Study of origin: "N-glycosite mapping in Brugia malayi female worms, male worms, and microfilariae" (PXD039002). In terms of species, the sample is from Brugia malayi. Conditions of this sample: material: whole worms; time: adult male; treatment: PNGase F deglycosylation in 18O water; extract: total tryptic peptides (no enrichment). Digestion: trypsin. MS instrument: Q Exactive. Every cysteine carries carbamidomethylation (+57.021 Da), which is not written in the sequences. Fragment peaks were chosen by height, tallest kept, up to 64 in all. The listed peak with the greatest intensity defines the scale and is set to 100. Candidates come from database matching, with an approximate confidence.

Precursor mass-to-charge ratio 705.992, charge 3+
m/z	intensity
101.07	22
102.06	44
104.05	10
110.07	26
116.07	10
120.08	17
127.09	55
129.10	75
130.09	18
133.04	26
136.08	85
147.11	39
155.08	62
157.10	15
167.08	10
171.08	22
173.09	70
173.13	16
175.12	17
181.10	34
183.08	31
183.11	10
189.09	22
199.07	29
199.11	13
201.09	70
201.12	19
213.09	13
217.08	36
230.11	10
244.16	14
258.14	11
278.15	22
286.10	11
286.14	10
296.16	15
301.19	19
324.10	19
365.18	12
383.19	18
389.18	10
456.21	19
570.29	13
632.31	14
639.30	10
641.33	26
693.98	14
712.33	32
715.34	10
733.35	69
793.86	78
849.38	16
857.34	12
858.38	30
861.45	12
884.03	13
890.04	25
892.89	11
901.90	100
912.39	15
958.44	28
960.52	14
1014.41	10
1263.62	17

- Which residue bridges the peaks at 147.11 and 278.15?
  Difference 131.04, in line with methionine (M) (residue mass 131.04).

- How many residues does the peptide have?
  18 amino acid residues.

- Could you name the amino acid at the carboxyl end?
  Lysine, symbol K.

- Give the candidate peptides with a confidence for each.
  EALSEYCSTDVKPTQEMK (almost certain, 99%)

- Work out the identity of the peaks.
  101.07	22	immonium Q
102.06	44	a1
104.05	10	immonium M
110.07	26	none
116.07	10	none
120.08	17	none
127.09	55	none
129.10	75	y1-H2O
130.09	18	y1-NH3
133.04	26	immonium C(cam)
136.08	85	immonium Y
147.11	39	y1
155.08	62	none
157.10	15	none
167.08	10	none
171.08	22	internal ST-H2O
173.09	70	a2
173.13	16	internal LS-CO
175.12	17	none
181.10	34	internal PT-H2O
183.08	31	b2-H2O
183.11	10	internal LS-H2O
189.09	22	internal ST
199.07	29	internal SE-H2O
199.11	13	internal PT
201.09	70	b2
201.12	19	internal LS
213.09	13	none
217.08	36	internal SE
230.11	10	internal TQ
244.16	14	none
258.14	11	none
278.15	22	y2
286.10	11	none
286.14	10	none
296.16	15	b3-H2O
301.19	19	none
324.10	19	internal YC
365.18	12	none
383.19	18	b4-H2O
389.18	10	y3-H2O
456.21	19	internal PTQE
570.29	13	none
632.31	14	y11 2+
639.30	10	y16 3+
641.33	26	none
693.98	14	none
712.33	32	y12 2+
715.34	10	y6-H2O
733.35	69	y6
793.86	78	y13 2+
849.38	16	y14-H2O 2+
857.34	12	none
858.38	30	y14 2+
861.45	12	y7
884.03	13	none
890.04	25	none
892.89	11	y15-H2O 2+
901.90	100	y15 2+
912.39	15	none
958.44	28	y16 2+
960.52	14	y8
1014.41	10	none
1263.62	17	y11